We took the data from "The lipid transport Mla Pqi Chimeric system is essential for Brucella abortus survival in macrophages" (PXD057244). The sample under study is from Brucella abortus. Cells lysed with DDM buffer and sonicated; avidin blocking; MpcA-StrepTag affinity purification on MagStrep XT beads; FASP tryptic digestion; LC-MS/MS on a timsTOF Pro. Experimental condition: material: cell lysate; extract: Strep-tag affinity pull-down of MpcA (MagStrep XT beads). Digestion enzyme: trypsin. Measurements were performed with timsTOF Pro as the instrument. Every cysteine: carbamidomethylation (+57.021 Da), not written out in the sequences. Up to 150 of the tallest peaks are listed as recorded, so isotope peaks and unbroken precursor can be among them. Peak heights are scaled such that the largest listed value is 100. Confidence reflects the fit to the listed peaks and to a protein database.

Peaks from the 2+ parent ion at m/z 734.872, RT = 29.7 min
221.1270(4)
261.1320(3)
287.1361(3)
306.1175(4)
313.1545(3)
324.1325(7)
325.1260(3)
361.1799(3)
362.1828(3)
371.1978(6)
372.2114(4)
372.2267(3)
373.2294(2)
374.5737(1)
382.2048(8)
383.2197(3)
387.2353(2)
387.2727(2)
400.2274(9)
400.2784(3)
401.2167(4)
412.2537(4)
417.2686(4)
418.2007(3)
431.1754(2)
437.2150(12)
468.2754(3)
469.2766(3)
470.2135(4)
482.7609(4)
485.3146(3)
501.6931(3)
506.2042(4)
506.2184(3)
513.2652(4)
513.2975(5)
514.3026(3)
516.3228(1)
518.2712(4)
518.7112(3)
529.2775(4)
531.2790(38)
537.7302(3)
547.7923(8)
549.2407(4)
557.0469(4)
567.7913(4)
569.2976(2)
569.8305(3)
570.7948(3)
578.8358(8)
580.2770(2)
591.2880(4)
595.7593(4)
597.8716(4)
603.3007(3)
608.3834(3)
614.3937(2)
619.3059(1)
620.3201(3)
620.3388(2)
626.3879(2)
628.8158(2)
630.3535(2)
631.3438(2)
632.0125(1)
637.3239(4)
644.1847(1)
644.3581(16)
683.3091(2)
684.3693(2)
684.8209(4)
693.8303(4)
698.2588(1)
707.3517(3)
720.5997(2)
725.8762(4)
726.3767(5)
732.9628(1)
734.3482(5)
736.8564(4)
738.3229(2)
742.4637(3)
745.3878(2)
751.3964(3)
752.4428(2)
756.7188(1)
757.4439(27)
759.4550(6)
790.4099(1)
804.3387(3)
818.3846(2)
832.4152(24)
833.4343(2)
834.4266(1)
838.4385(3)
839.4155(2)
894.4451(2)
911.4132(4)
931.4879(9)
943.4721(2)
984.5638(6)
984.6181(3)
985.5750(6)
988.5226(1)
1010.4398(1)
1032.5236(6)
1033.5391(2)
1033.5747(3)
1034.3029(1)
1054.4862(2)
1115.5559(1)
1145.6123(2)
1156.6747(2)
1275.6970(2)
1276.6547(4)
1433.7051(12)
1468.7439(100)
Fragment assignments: b3-H2O (306.1175), b3 (324.1325), b4 (437.2150), y5 (531.2790), y12-H2O^2 (628.8158), y6 (630.3535), b6 (637.3239), parent-H2O^2 (725.8762), parent-H2O^2 iso1 (726.3767), y7 (745.3878), y8 (832.4152), y9 (931.4879), y10 (1032.5236), y11 (1145.6123), parent (1468.7439)
Sequence: GHELTVSDVDGALR, 99%
Mods: none | Elemental formula: C61H101N19O23 | Matched intensity: 38% | Bonds covered: 7 of 13 | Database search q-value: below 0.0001 | Protein match: PhoH-like protein (BruAb1_2128, Q57AB0) | Position in protein: 69-82 | Neutral mass: 1467.729 Da | Residues whose order the peaks leave open: G1-E3, D10-R14